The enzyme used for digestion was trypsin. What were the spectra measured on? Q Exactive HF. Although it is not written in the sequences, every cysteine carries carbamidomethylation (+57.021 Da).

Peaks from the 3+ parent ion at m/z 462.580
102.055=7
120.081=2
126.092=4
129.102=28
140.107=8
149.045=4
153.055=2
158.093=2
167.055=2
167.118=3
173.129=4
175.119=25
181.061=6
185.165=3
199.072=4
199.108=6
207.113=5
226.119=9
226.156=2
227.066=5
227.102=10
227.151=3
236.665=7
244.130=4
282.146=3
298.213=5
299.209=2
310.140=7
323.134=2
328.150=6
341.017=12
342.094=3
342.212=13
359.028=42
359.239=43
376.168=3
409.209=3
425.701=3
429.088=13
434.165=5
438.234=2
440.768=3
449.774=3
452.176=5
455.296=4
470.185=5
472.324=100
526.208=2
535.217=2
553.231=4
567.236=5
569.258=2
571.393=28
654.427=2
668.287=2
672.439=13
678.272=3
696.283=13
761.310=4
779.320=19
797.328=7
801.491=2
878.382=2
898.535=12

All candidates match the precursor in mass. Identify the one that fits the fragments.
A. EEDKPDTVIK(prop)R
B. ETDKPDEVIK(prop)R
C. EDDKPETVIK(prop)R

C
Matches (b and y ions) = 6 for A, 5 for B and 8 for C.

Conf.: 0.90
Peak annotations: 102.055: a1, 158.093: y1-NH3, 175.119: y1, 199.108: int(PE-CO), 226.156: int(KP), 227.066: b2-H2O, 227.102: int(PE), 236.665: y3²⁺, 244.130: int(DK), 298.213: int(IK(prop)), 310.140: int(PET-H2O), 328.150: int(PET), 342.094: b3-H2O, 342.212: y2-NH3, 359.239: y2, 440.768: y7-H2O²⁺, 449.774: y7²⁺, 455.296: y3-NH3, 470.185: b4-H2O, 472.324: y3, 567.236: b5-H2O, 571.393: y4, 654.427: y5-H2O, 672.439: y5, 696.283: b6-H2O, 797.328: b7-H2O, 898.535: y7